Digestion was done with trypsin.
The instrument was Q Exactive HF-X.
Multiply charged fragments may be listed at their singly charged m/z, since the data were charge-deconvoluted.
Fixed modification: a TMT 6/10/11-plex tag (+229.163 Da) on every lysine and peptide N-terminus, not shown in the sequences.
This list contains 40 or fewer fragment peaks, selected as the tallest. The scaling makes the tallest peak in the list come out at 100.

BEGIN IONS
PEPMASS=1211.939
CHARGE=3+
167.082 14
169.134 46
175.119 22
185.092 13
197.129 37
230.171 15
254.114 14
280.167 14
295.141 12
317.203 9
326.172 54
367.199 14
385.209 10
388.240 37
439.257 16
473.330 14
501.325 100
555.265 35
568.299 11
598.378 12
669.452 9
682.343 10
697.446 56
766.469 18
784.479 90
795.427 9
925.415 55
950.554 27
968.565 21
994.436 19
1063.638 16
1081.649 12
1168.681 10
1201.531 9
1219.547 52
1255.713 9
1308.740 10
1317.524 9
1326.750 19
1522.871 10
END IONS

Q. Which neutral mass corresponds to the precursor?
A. It is 3632.795 Da, since (m/z − 1.00728) × 3 gives that value.

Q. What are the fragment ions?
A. 501.325 is b(3) | 784.479 is b(6) | 697.446 is b(5) | 925.415 is y(8) | 326.172 is internal PVE | 1219.547 is y(11)-H3PO4 | 169.134 is internal PV-CO | 197.129 is internal PV | 388.240 is b(2) | 555.265 is y(4) | 950.554 is b(8)-H2O | 175.119 is y(1) | 968.565 is b(8) | 994.436 is y(9)-H3PO4 | 1326.750 is b(12) | 766.469 is b(6)-H2O | 439.257 is internal PVEI | 1063.638 is b(9)-H2O | 230.171 is tag ion | 167.082 is internal SP-H2O | 473.330 is a(3) | 185.092 is internal SP | 1081.649 is b(9) | 598.378 is b(4) | 568.299 is internal PVEIE | 1308.740 is b(12)-H2O | 385.209 is internal SPSI | 682.343 is internal PVEIEN | 1522.871 is b(14) | 1168.681 is b(10) | 317.203 is b(1) | 669.452 is a(5) | 1317.524 is y(11) | 1255.713 is b(11)

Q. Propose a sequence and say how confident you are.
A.
#1 SALPVSPSISSAPVPVEIENLPQS[Phospho]PGTDQHDR	99%

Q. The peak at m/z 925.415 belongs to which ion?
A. You are looking at y(8) at m/z 925.415, which corresponds to the last 8 residues (PGTDQHDR), charge 1+.

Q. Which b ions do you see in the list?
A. b1, b2, b3, b4, b5, b6, b8, b9, b10, b11, b12 and b14.